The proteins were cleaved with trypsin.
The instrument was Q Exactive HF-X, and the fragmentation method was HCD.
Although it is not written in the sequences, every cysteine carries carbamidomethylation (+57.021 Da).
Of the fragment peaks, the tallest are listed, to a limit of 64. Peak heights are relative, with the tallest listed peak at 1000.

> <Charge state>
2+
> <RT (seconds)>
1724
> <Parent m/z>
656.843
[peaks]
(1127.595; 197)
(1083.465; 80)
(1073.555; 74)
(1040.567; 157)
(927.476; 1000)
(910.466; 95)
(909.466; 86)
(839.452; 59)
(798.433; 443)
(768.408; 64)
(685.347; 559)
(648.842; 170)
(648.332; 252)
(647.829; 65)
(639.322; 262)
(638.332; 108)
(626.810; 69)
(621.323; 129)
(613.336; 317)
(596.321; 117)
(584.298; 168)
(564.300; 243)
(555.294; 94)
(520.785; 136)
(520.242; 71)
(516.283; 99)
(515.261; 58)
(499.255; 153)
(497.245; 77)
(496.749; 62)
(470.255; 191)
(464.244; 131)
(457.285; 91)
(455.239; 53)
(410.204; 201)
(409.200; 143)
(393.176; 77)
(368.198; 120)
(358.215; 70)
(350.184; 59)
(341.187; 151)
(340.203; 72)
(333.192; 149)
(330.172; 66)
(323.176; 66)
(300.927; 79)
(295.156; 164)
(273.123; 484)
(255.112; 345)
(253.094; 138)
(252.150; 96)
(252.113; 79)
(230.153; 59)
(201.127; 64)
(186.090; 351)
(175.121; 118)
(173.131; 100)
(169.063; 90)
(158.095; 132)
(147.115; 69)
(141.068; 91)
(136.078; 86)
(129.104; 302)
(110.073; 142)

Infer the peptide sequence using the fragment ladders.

A precursor at m/z 656.843 with charge 2+ means a neutral mass of 1311.671 Da.

The y-ion series, read from the C-terminus, with a start of 19.018 (water plus a proton):
y1 175.121: +156.103 = R
y3 333.192: +158.071 = possibly A + S, or G + T (order not shown)
y4 470.255: +137.063 = H
y5 584.298: +114.043 = N
y6 685.347: +101.049 = T
y7 798.433: +113.086 = L/I
y8 927.476: +129.043 = E
y9 1040.567: +113.091 = L/I
y10 1127.595: +87.028 = S
From the final y ion to the full peptide (MH+): 185.08 = possibly A + N, or G + Q (order not shown)

Stepping through the b ions from the N-terminus, beginning from a proton (1.007):
b2 186.090: +185.083 = possibly A + N, or G + Q (order not shown)
b3 273.123: +87.033 = S

What the steps support is [gap 185.083]SLELTNH[gap 158.071]R; they leave the rest open. L = Leu or Ile.

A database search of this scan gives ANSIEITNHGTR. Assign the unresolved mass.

AN weighs 185.080, for the gap of 185.083.
GT weighs 158.069, for the gap of 158.071.
Calculated mass 1311.653 Da; observed 1311.671 Da.

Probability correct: 0.99
Peaks accounted for: 110.07 is Imm-H, 158.10 is a2, 169.06 is b2-17, 173.13 is SI-28 internal, 175.12 is y1, 186.09 is b2, 201.13 is SI internal, 252.11 is NH internal, 255.11 is b3-18, 273.12 is b3, 330.17 is SIE internal, 333.19 is y3, 368.20 is b4-18, 455.24 is y8-18^2, 464.24 is y8^2, 470.26 is y4, 497.25 is b5-18, 520.79 is y9^2, 555.29 is y10-18^2, 564.30 is y10^2, 584.30 is y5, 621.32 is y11^2, 648.33 is precursor-17^2, 685.35 is y6, 798.43 is y7, 909.47 is y8-18, 910.47 is y8-18 M+1, 927.48 is y8, 1040.57 is y9, 1127.60 is y10